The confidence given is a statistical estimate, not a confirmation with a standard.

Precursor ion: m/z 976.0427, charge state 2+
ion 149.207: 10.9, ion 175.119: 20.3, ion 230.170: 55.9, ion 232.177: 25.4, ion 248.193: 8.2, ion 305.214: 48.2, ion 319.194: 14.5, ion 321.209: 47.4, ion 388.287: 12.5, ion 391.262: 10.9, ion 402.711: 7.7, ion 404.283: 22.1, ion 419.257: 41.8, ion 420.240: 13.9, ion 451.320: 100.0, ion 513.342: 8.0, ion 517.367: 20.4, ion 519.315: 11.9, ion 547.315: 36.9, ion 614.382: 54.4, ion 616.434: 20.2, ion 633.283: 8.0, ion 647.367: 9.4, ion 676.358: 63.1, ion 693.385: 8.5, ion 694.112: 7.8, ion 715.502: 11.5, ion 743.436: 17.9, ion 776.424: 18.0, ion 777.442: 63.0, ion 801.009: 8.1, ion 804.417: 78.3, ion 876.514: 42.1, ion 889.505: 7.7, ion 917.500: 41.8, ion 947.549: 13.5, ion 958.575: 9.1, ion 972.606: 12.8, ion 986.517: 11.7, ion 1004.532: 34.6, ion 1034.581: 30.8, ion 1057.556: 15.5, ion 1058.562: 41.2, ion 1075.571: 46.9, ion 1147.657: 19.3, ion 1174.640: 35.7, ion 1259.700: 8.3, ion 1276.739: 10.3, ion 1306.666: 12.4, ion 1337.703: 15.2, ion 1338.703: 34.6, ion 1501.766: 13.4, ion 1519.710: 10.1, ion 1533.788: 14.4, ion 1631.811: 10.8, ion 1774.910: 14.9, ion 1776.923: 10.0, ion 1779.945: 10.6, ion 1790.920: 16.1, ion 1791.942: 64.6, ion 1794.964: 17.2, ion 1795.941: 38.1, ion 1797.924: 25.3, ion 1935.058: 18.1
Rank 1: [TMTpro]-NQEQLSAVYYK[TMTpro]
Confidence: very strong, 99%
PTMs: a TMTpro tag on the N-terminus and a TMTpro tag on K11 | Elemental formula: C76[13C]14H141N17[15N]4O26 | Precursor error: +0.0 ppm | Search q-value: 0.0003 | Protein's organism: Mus musculus | Precursor neutral mass: 1950.071 Da
Fragment ions:
* 451.32 = y1
* 804.42 = b4
* 676.36 = b3
* 777.44 = y3
* 614.38 = y2
* 305.21 = whole tag
* 1075.57 = b7
* 876.51 = y4
* 419.26 = b1
* 917.50 = b5
* 547.32 = b2
* 1174.64 = b8
* 1004.53 = b6
* 1034.58 = y6
* 1147.66 = y7
* 776.42 = a4
* 1057.56 = b7-H2O
* 1337.70 = b9
* 947.55 = y5
* 519.32 = a2
* 986.52 = b6-H2O
* 391.26 = a1
* 889.51 = a5

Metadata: Species sampled: Mus musculus. Sample conditions: strain: C57BL/6J; genotype: wild type; mixed in run: ages 6, 15, 24 and 30 months. Digestion: trypsin. What were the spectra measured on? Orbitrap Fusion Lumos.